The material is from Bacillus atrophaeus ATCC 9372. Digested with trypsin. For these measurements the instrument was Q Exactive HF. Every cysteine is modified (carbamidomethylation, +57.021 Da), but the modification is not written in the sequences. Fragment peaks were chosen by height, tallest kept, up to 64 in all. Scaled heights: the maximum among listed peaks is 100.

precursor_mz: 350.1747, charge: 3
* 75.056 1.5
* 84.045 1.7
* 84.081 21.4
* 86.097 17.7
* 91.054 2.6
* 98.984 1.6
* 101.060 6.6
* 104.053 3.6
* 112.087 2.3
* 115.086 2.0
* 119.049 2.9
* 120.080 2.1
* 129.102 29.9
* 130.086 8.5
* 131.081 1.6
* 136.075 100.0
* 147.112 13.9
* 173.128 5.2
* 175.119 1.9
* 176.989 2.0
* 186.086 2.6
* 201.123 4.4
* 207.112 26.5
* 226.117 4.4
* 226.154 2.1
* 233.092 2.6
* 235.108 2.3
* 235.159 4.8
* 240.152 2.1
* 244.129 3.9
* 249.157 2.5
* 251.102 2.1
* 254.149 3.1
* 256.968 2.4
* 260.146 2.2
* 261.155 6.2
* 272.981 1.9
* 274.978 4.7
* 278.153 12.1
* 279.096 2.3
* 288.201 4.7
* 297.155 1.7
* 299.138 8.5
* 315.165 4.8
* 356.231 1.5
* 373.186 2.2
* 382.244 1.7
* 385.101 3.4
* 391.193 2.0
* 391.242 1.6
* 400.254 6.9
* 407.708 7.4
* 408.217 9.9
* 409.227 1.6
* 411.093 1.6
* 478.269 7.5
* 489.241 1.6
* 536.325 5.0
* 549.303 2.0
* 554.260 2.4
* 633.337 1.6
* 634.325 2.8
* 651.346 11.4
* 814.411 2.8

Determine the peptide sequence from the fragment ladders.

Precursor record: m/z 350.1747 | charge 3+ | neutral mass 1047.502 Da.

Take water plus a proton (19.018) as the start and read the y series from the C-terminus:
y1 147.112: +128.094 = K
y2 261.155: +114.043 = N
y3 408.217: +147.062 = F
y4 536.325: +128.108 = K
y5 651.346: +115.021 = D
y6 814.411: +163.065 = Y
Spacing between the final y ion and MH+: 234.10 = a gap that could be A + Y, or F + S, or H + P

Reading, N- to C-terminus: <gap 234.10>YDKFNK (unresolved stretches are given as masses).

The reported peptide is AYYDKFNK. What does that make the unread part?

- AY: calculated 234.100, observed 234.10
The whole peptide comes to 1047.503 Da, against 1047.502 measured.

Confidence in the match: almost certain, 99%
Fragment assignments:
147.112 y1
261.155 y2
131.081 y2^2+
408.217 y3
536.325 y4
651.346 y5
814.411 y6
407.708 y6^2+
489.241 y7^2+
235.108 b2
129.102 y1-18
130.086 y1-17
244.129 y2-17
391.193 y3-17
260.146 y4-17^2+
633.337 y5-18
634.325 y5-17
207.112 a2
251.102 internal YD-28
279.096 internal YD
554.260 internal YDKF
84.081 immonium K-17
120.080 immonium F
136.075 immonium Y